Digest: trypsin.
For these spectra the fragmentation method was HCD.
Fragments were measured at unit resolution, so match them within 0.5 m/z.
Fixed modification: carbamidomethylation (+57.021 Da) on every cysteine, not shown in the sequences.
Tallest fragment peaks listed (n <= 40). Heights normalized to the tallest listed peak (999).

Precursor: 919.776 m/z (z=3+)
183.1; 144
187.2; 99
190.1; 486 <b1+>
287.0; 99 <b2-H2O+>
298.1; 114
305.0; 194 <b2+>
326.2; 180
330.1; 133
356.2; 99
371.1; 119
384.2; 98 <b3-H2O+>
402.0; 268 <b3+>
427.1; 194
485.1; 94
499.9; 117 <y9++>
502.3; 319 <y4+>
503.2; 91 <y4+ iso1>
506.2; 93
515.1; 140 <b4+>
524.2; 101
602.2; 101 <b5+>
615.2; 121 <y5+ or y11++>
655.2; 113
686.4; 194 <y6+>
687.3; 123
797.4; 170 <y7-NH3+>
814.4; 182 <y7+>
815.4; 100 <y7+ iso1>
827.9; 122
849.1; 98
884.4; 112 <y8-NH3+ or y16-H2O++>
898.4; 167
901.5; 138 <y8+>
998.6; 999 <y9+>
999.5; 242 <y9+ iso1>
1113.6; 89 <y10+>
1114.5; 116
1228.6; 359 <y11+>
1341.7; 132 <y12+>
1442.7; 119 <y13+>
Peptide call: [+42.0106]-M[+15.9949]DPLSELQDDLTLDDPSQALNQLK (firm, 99%)
Mods: acetylation on the N-terminus and oxidation on M1 | Molecular formula: C116H189N29O46S | Theoretical neutral mass: 2756.3062 Da | Intensity explained: 70%